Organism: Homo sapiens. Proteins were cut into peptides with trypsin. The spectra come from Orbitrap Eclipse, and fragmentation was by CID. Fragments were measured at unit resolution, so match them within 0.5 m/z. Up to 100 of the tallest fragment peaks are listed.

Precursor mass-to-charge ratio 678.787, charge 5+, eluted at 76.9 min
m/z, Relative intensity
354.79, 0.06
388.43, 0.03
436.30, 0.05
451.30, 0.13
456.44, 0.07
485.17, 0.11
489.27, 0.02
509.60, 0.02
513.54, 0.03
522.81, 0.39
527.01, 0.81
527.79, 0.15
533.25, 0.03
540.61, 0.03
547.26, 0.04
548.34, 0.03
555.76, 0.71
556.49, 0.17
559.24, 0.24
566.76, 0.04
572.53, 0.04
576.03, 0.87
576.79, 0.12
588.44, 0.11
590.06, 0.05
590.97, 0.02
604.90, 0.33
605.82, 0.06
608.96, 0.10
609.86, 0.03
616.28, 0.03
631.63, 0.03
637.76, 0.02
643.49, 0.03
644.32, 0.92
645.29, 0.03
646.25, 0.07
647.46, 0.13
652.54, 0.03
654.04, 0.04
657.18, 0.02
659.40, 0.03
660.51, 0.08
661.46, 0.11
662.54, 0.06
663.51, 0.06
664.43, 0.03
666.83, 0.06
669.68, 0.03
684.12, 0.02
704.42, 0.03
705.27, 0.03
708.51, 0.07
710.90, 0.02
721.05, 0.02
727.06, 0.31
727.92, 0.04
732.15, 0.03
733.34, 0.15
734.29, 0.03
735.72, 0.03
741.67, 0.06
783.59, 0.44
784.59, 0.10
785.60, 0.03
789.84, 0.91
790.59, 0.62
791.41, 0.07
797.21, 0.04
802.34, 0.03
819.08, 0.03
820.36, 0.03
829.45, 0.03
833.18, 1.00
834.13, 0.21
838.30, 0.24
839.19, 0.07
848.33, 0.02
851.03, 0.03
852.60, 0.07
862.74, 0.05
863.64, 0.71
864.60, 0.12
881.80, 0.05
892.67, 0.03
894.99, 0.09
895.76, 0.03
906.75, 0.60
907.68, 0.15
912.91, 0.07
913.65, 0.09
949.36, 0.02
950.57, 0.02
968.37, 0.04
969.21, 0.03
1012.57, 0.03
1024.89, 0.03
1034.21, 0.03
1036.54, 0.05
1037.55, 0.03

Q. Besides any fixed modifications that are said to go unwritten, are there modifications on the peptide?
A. Yes; a TMTpro tag on the N-terminus, a TMTpro tag on K18, carbamidomethylation on C20 and a TMTpro tag on K21.

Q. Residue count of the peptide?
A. Its length is 21 residues.

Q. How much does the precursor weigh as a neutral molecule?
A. The neutral mass is 3388.899 Da, from (m/z − 1.00728) × 5.

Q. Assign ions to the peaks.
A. 451.30 y1 +K(+304.21); 863.64 y9 2+; 533.25 b2 +(+304.21)-ID; 556.49 b7 2+; 727.06 b10 2+ +VNQ; 783.59 b11 2+ +L; 833.18 b12 2+ +V; 906.75 b13 2+ +F; 894.99 b18 3+

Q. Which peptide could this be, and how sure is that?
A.
#1 (+304.21)-IDTHNIIVNQLVFPDPEK(+304.21)PC(+57.02)K(+304.21) (prob. 99%)

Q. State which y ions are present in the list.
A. y1 and y9.

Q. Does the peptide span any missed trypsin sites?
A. The peptide contains none.